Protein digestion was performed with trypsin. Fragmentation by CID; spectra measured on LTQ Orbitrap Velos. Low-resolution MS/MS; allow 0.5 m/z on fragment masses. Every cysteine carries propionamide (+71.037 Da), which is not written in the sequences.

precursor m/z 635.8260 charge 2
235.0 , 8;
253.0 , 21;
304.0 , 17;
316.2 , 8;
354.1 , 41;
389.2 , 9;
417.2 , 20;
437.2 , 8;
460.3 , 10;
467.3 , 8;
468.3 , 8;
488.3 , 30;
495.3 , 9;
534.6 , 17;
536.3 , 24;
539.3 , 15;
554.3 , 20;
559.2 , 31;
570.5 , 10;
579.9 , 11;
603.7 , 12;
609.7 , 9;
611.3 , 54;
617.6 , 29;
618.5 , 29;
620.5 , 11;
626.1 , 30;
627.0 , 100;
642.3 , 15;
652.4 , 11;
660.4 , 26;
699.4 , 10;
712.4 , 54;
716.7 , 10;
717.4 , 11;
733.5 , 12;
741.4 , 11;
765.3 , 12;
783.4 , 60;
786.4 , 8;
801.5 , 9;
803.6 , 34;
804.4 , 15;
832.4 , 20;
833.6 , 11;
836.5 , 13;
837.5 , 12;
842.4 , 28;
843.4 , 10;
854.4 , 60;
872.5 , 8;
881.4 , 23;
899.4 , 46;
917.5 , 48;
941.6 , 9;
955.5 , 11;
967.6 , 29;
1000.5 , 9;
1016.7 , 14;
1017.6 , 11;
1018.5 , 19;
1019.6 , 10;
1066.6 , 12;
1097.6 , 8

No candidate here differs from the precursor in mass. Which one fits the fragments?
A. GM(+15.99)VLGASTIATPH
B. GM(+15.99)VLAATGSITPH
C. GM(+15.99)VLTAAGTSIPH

B, namely GM(+15.99)VLAATGSITPH. Ion matches (b and y): 10 for A, 19 for B and 11 for C.

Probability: 0.99
Fragment ions:
mz,ion
253.0,y2+
304.0,b3+
354.1,y3+
389.2,a4+
417.2,b4+
460.3,a5+
467.3,y4+
488.3,b5+
536.3,y5-H2O+
554.3,y5+
559.2,b6+
611.3,y6+
627.0,parent-H2O++
642.3,b7-H2O+
660.4,b7+
699.4,b8-H2O+
712.4,y7+
717.4,b8+
783.4,y8+
786.4,b9-H2O+
854.4,y9+
899.4,b10-H2O+
917.5,b10+
967.6,y10+
1000.5,b11-H2O+
1018.5,b11+
1019.6,b11+ 13C
1066.6,y11+
1097.6,b12-H2O+